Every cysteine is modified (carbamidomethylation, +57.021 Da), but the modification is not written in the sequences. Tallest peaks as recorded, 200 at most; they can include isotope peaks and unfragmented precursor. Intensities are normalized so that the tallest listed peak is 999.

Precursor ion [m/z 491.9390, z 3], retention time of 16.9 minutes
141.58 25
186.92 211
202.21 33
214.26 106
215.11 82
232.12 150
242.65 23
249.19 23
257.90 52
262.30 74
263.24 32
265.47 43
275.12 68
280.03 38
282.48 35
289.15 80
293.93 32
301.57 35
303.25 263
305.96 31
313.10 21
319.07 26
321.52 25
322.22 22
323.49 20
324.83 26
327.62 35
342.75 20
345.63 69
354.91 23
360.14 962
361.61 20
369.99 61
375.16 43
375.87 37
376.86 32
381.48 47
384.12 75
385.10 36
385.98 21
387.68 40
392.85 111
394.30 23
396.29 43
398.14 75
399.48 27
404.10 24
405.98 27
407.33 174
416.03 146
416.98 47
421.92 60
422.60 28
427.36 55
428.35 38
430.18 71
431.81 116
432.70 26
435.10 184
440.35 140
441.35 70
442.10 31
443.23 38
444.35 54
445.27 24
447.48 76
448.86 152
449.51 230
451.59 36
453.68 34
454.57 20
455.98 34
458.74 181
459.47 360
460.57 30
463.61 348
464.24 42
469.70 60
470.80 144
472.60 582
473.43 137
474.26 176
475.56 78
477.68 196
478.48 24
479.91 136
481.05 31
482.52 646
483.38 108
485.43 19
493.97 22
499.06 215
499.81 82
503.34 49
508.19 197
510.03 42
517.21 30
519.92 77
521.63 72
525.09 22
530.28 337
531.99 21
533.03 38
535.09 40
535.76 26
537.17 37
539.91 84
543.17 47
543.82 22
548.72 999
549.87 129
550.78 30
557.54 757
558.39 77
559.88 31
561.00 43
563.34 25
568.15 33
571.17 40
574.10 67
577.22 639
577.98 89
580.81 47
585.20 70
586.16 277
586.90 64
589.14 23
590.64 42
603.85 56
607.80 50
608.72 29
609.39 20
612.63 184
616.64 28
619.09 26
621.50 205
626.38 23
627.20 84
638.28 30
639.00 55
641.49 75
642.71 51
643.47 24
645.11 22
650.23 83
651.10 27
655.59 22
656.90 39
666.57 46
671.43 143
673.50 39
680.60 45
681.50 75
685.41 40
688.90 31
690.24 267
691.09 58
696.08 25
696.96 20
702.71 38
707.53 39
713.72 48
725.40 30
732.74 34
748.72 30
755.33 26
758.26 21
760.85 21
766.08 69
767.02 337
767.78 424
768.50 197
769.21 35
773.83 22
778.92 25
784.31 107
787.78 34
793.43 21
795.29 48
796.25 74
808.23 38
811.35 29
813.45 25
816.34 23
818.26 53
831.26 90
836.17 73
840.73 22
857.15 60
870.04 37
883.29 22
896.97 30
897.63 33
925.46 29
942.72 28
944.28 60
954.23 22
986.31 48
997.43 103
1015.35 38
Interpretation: EKSQTGTVIAVGAGR, probability 99%
Mods: none
Formula: C61H108N20O22
Monoisotopic mass: 1472.7947 Da
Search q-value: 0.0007
Protein: Co-chaperonin GroES (groES, A0A2T5I8C8)
Taxon: Trichococcus patagoniensis
Interpreted peaks: 232.12 y2 | 303.25 y3 | 360.14 y4 | 459.47 y5 | 530.28 y6 | 831.26 b8 | 472.60 b9²⁺ | 508.19 b10²⁺ | 650.23 b14²⁺ | 407.33 b8-H2O²⁺ | 460.57 y5+i

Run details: The biological source of the sample is Trichococcus patagoniensis. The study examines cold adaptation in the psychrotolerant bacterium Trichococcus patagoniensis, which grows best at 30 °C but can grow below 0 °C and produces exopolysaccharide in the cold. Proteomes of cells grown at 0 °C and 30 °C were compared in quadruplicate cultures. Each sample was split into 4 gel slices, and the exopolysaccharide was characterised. Recorded for this sample: strain: DSM 18806T; material: cells; treatment: growth at 30 °C; extract: French press lysate, in-gel tryptic digest; fraction: gel slice d. Proteins were cut into peptides with trypsin. The spectra come from LTQ Orbitrap, and fragmentation was by CID. MS2 resolution: low (0.5 m/z tolerance).